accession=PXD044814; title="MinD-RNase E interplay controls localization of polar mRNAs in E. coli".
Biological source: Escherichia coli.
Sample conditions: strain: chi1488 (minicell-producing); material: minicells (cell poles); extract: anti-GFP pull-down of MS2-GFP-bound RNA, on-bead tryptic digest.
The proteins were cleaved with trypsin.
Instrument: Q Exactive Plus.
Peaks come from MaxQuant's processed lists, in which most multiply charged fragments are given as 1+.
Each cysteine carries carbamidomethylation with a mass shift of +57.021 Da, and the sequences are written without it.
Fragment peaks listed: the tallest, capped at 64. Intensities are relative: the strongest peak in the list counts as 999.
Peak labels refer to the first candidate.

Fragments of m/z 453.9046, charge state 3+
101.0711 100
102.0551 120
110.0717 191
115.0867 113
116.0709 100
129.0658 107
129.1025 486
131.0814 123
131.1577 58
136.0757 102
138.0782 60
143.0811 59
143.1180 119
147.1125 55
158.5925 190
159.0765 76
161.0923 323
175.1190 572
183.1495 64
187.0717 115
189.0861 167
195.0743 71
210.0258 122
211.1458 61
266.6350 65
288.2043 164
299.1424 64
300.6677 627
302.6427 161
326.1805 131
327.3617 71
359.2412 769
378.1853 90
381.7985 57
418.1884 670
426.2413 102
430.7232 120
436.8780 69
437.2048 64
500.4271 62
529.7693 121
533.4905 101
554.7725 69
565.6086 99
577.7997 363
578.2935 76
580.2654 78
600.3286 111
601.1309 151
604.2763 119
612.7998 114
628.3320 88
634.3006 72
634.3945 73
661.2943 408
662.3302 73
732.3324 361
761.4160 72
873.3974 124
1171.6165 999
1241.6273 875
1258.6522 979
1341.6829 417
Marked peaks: 175.1190 -> y(1), 288.2043 -> y(2), 359.2412 -> y(3), 529.7693 -> y(9)^2+, 1171.6165 -> y(10), 1258.6522 -> y(11), 189.0861 -> b(2), 873.3974 -> b(8), 437.2048 -> b(8)^2+, 577.7997 -> y(10)-NH3^2+, 1241.6273 -> y(11)-NH3, 161.0923 -> a(2), 101.0711 -> imm. Q, 102.0551 -> imm. E
Hits:
1) TSLRDENGQAIR: 0.99
Theoretical neutral mass: 1358.6902 Da
Matched intensity: 45%
Bonds covered: 7 of 11
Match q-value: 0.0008
Observed mass: 1358.692 Da
Order taken from the database: R4-G8